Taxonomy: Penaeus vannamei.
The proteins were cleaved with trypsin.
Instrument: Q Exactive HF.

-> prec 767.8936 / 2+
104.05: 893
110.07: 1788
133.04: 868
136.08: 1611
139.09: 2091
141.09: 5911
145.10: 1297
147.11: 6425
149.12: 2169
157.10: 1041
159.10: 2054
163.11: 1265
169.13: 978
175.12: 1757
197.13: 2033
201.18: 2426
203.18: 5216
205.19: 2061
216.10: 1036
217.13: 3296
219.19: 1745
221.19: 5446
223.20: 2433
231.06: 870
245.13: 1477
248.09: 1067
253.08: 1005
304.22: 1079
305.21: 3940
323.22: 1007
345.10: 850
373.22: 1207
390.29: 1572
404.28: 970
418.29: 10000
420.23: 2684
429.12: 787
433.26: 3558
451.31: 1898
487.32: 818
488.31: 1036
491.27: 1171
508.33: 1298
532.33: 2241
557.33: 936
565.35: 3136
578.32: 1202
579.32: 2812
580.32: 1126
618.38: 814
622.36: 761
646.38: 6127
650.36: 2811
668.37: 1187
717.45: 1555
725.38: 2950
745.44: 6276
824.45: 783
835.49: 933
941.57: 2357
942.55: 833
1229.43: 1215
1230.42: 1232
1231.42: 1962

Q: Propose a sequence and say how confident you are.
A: [+304.2054]-QVNVPVMTNND, firm, 99%

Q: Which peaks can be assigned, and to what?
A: imm M 104.05 | y2-NH3+ 231.06 | y2+ 248.09 | y3-NH3+ 345.10 | b1+ 433.26 | b2+ 532.33 | a3+ 618.38 | b3+ 646.38 | a4+ 717.45 | b4+ 745.44 | b6+ 941.57

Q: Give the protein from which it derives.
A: chymotrypsin (chymotrypsin A, O18487), residues 185 to 195.

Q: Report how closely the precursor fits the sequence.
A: Compared with the calculated m/z (767.8955), the error amounts to -2.4 ppm.